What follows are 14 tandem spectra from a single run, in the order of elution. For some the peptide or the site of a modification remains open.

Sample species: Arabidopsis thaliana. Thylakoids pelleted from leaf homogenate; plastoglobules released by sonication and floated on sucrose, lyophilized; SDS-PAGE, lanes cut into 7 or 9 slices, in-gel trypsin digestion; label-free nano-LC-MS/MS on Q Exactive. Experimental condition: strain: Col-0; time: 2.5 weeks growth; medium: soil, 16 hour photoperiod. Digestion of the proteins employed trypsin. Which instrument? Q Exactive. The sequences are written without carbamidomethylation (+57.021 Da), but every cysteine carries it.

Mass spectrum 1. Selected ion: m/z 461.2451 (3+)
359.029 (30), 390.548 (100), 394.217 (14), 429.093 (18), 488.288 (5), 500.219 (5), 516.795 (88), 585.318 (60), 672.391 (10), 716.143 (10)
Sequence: DPHGFRPLVMGR, 90%
Modifications: none
Chemical formula: C61H96N20O15S
Theoretical neutral mass: 1380.7085 Da
Mass error: +3.6 ppm
Matched intensity: 77%
Backbone bonds with an ion: 4 of 11
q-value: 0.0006
Annotation:
390.548: y10+++
516.795: y9++
585.318: y10++
672.391: y6
488.288: y8++

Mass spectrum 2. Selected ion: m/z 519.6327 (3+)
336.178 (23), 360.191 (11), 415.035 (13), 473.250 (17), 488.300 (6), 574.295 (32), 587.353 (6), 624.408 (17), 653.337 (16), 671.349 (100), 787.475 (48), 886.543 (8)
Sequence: ISVKPVYVPTSPNR, 90%
Modifications: none
Chemical formula: C71H117N19O20
Theoretical neutral mass: 1555.8722 Da
Mass error: +2.6 ppm
Matched intensity: 92%
Backbone bonds with an ion: 5 of 13
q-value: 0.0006
Annotation:
671.349: y6
787.475: b7
574.295: y5
336.178: y6++
624.408: b6
473.250: y4
653.337: y6-H2O
360.191: int. PVY
886.543: b8

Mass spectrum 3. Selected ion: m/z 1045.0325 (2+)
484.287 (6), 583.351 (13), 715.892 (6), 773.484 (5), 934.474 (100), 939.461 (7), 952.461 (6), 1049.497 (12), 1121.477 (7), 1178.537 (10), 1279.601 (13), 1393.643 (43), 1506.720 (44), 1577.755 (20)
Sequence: VIVEAALNTEDPQYQDKR, 90%
Modifications: none
Chemical formula: C90H145N25O32
Theoretical neutral mass: 2088.0487 Da
Mass error: +0.8 ppm
Matched intensity: 87%
Backbone bonds with an ion: 7 of 17
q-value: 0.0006
Annotation:
934.474: y7
1506.720: y12
1393.643: y11
1577.755: y13
1279.601: y10
583.351: b6
1049.497: y8
1178.537: y9

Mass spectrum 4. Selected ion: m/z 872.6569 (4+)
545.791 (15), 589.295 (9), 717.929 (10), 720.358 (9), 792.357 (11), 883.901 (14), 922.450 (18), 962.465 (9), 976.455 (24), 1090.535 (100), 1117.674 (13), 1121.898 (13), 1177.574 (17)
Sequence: [Acetyl]-AEEYKNNVPEHETPTVATEESPATTTEVTDR, 60%; else another sequence or form, 40%
Annotation:
1090.535: y10
976.455: b17++
922.450: y8
1177.574: y11
792.357: b13++
720.358: y6
589.295: y11++

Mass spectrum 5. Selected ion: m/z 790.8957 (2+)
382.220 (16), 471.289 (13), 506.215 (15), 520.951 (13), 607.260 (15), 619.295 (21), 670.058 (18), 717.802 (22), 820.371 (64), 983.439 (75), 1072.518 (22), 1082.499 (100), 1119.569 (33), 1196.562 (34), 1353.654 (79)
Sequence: VQASIVYGGSIDEDK, 90%
Modifications: none
Chemical formula: C68H109N17O26
Theoretical neutral mass: 1579.7730 Da
Mass error: +2.5 ppm
Matched intensity: 66%
Backbone bonds with an ion: 6 of 14
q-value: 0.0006
Annotation:
1082.499: y10
1353.654: y13
983.439: y9
820.371: y8
619.295: y5
506.215: y4

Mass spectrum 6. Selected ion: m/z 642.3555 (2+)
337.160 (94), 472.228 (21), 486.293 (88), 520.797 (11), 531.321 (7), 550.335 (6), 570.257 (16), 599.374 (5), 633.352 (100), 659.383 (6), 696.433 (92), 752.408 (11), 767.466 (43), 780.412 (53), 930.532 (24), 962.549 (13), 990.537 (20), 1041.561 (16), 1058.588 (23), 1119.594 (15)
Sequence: QPQYAPLPIEK, 99%
Modifications: none
Chemical formula: C60H94N14O17
Theoretical neutral mass: 1282.6921 Da
Mass error: +3.4 ppm
Matched intensity: 74%
Backbone bonds with an ion: 6 of 10
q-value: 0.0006
Annotation:
633.352: parent-H2O++
696.433: y6
486.293: y4
780.412: b7-H2O
767.466: y7
930.532: y8
1058.588: y9
990.537: b9-H2O
1041.561: y9-NH3
1119.594: b10-H2O
520.797: y9-H2O++
599.374: y5

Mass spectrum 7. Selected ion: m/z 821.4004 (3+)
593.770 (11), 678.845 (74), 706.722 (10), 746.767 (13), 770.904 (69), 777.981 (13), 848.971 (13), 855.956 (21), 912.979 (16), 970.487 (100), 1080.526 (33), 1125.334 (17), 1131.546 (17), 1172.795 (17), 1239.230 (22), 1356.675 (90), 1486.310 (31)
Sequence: GGSTGYDNAVALPAGGRGDEEELVK, 90%
Modifications: none
Chemical formula: C103H164N30O40
Theoretical neutral mass: 2461.1721 Da
Mass error: +2.9 ppm
Matched intensity: 74%
Backbone bonds with an ion: 7 of 24
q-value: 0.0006
Annotation:
970.487: y19++
1356.675: y13
678.845: y13++
770.904: y15++
1080.526: y21++
855.956: y17++
1131.546: y10
912.979: y18++

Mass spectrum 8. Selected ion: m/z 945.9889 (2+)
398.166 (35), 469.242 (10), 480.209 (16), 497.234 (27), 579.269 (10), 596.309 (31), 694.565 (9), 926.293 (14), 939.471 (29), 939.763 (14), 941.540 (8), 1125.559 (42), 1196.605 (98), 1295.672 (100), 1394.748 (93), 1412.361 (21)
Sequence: NPDAVVVASVTSTSTVESK, 90%
Modifications: none
Chemical formula: C79H135N21O32
Theoretical neutral mass: 1889.9582 Da
Mass error: +2.7 ppm
Matched intensity: 88%
Backbone bonds with an ion: 6 of 18
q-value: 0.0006
Annotation:
1295.672: y13
1196.605: y12
1394.748: y14
1125.559: y11
398.166: b4
596.309: b6
939.471: y9
497.234: b5
480.209: b5-NH3
579.269: b6-NH3
469.242: a5

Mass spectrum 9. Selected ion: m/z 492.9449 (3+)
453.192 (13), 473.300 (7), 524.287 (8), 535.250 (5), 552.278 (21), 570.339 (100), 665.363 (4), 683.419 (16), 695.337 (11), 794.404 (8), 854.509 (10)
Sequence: LEPSGPNVLPLNAR, 60%; else another sequence or form, 40%
Annotation:
570.339: y5
552.278: int. PSGPNV
683.419: y6
695.337: b7
794.404: b8

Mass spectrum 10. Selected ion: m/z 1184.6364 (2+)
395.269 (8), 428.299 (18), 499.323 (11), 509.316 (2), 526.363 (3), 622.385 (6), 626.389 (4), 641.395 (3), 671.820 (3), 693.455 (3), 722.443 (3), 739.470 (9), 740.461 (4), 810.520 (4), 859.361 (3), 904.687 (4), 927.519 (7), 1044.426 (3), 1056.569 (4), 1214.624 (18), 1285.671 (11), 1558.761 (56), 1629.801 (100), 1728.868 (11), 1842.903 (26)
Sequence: VLLSLNVAGSEAGTEGEEIAPLAK, 90%
Modifications: none
Chemical formula: C103H174N26O37
Theoretical neutral mass: 2367.2533 Da
Mass error: +2.1 ppm
Matched intensity: 85%
Backbone bonds with an ion: 9 of 23
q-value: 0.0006
Annotation:
1629.801: y17
1558.761: y16
1842.903: y19
1214.624: y12
499.323: y5
1285.671: y13
1728.868: y18
739.470: b7
395.269: b4-H2O
927.519: y9
622.385: b6-H2O
1056.569: y10
810.520: b8
722.443: b7-NH3
526.363: b5

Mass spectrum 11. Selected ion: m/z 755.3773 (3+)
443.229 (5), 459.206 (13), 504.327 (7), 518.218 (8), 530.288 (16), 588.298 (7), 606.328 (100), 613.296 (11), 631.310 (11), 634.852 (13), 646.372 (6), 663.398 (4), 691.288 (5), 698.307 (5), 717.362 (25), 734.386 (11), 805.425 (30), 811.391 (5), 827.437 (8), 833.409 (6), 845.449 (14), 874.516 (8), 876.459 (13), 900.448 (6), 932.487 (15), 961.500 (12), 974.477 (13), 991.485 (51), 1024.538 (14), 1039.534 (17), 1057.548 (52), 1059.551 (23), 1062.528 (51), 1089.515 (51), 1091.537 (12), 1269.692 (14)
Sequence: TSNSQLTLEDIADAAQPSGAFK, 99%
Modifications: none
Chemical formula: C96H154N26O37
Theoretical neutral mass: 2263.0968 Da
Mass error: +5.8 ppm
Matched intensity: 62%
Backbone bonds with an ion: 11 of 21
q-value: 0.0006
Annotation:
606.328: y6
1089.515: b10
991.485: y10
1062.528: y11
805.425: y8
717.362: y7-NH3
845.449: b8
974.477: b9
876.459: y9
613.296: b6-H2O
631.310: b6
734.386: y7
827.437: b8-H2O
518.218: b5
588.298: y12++
443.229: int. NSQL

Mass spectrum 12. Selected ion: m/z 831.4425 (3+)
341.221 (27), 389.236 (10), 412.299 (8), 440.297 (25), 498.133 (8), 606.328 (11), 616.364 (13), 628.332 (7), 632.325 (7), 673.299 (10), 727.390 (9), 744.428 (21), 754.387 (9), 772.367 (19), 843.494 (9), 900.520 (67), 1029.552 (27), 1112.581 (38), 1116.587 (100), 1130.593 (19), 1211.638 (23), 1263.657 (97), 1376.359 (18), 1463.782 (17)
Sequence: AGVLVGTGM[Oxidation]GGLTVFSEGVQNLIEK, 90%
Modifications: oxidation on M9
Chemical formula: C109H182N28O36S
Theoretical neutral mass: 2491.2992 Da
Mass error: +2.6 ppm
Matched intensity: 81%
Backbone bonds with an ion: 11 of 24
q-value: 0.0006
Annotation:
1116.587: y10
1263.657: y11
900.520: y8
1112.581: b13-H2O
1029.552: b12
341.221: b4
1211.638: b14-H2O
744.428: y6
1130.593: b13
1463.782: b16
616.364: y5
389.236: y3
727.390: y6-NH3
843.494: y7
632.325: y11++

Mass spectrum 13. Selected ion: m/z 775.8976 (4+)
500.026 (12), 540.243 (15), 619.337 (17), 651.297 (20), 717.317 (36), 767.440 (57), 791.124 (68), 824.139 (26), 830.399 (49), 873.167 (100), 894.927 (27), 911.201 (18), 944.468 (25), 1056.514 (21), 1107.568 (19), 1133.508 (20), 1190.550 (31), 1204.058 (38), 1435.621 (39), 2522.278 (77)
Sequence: VAIIGAGLAGMSTAVELLDQGHEVDIYDSR, 60%; else another sequence or form, 40%
Annotation:
830.399: y14++
717.317: y12++
1190.550: y10
894.927: y15++
944.468: y16++
1133.508: y9
651.297: y11-NH3++
540.243: y4

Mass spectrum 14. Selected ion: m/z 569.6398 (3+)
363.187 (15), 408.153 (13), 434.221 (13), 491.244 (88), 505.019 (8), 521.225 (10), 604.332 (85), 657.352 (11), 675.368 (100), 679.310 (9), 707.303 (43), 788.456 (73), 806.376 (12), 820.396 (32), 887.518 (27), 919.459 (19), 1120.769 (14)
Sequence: IEYDWLVLALGAESK, 99%
Modifications: none
Chemical formula: C80H123N17O24
Theoretical neutral mass: 1705.8927 Da
Mass error: +2.9 ppm
Matched intensity: 92%
Backbone bonds with an ion: 9 of 14
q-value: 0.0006
Annotation:
675.368: y7
491.244: y5
604.332: y6
788.456: y8
707.303: b5
820.396: b6
887.518: y9
919.459: b7
363.187: y3
434.221: y4
657.352: y7-H2O
521.225: b4
679.310: a5